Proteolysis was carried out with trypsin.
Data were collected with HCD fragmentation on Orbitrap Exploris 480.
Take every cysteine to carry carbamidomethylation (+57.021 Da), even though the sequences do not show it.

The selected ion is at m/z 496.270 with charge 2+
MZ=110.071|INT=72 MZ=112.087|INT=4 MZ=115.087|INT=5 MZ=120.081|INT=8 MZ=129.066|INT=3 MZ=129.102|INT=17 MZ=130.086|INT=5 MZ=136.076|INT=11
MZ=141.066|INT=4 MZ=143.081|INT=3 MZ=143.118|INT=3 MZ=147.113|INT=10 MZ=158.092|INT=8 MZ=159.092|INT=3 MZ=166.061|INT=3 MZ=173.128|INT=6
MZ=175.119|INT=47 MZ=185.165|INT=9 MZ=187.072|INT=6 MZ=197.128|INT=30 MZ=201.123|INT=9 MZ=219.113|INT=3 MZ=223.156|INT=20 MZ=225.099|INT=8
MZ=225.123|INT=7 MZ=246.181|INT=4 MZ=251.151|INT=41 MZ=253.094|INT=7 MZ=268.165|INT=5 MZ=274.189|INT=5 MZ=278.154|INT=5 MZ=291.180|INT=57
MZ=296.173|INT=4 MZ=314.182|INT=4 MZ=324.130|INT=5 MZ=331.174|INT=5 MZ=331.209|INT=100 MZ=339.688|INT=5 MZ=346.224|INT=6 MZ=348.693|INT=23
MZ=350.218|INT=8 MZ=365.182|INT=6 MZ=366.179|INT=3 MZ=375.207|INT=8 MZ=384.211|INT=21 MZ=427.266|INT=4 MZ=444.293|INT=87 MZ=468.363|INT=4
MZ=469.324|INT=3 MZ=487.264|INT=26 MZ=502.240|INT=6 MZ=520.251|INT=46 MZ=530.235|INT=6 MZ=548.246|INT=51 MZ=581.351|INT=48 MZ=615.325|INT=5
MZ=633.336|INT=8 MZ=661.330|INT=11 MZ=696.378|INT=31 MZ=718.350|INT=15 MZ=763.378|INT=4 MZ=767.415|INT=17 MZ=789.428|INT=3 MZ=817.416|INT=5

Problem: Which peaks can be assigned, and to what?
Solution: y1 at 175.119; y2 at 274.189; y3 at 331.209; y4 at 444.293; y5 at 581.351; y5++ at 291.180; y6 at 696.378; y6++ at 348.693; y7 at 767.415; y7++ at 384.211; b2 at 225.123; b5 at 548.246; b6 at 661.330; b7 at 718.350; b8 at 817.416; y1-NH3 at 158.092; y3-NH3 at 314.182; y4-NH3 at 427.266; y6-H2O++ at 339.688; y7-H2O++ at 375.207; b5-H2O at 530.235; a2 at 197.128; a3 at 268.165; a5 at 520.251; a6 at 633.336; a8 at 789.428; precursor-H2O++ at 487.264; int(AD) at 187.072; int(HL-CO) at 223.156; int(DH-CO) at 225.099; int(HL) at 251.151; int(DH) at 253.094; int(ADH) at 324.130; int(DHL) at 366.179; immonium H at 110.071; immonium R-NH3 at 112.087

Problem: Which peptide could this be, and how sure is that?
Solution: (pyro)-QLADHLGVR
ID confidence: very high, 99%

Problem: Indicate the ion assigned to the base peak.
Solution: It is y3 at m/z 331.209: the last 3 residues (GVR), charge 1+.

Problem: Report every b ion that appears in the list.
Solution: b2, b5, b6, b7 and b8.

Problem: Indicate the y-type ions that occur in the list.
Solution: y1, y2, y3, y4, y5, y6 and y7.